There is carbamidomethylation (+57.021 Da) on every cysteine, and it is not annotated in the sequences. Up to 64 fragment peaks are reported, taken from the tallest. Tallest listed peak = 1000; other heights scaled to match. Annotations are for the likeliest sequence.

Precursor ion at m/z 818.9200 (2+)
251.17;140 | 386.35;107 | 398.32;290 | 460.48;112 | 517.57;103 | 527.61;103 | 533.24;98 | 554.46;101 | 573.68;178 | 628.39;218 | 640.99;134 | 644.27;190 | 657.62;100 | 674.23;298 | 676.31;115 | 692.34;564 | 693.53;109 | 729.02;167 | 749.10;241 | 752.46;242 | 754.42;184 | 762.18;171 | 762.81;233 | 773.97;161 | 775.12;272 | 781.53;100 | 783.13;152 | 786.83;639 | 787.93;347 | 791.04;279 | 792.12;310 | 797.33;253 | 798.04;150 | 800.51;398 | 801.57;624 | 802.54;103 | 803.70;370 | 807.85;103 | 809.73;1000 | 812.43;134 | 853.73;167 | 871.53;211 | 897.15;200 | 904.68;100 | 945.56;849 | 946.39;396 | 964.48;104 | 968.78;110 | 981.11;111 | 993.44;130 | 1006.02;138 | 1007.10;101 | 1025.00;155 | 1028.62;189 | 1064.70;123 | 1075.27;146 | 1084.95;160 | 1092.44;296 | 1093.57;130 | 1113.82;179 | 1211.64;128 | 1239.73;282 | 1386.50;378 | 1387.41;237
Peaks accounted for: 809.73: parent-18^2 | 945.56: y9 | 692.34: b5 | 946.39: y9 isotope | 1386.50: y12 | 674.23: b5-18 | 1092.44: y10 | 398.32: b3 | 1239.73: y11 | 1387.41: y12 isotope | 644.27: y6 | 251.17: b2 | 1093.57: y10 isotope | 993.44: b8 | 1064.70: b9 | 460.48: y4 | 693.53: b5 isotope
Possible identities:
* LHFFM[Oxidation]PGFAP[Oxidation]LTAR: low
Neutral mass: 1635.825 Da

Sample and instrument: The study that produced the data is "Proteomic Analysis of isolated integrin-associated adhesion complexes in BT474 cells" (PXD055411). Origin (species): Homo sapiens. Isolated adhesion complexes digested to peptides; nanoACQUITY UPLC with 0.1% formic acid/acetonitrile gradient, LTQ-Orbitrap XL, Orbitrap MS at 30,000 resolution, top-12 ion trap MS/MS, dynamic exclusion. Conditions of this sample: strain: BT474; material: isolated integrin-associated adhesion complexes. Fragments were measured at unit resolution, so match them within 0.5 m/z.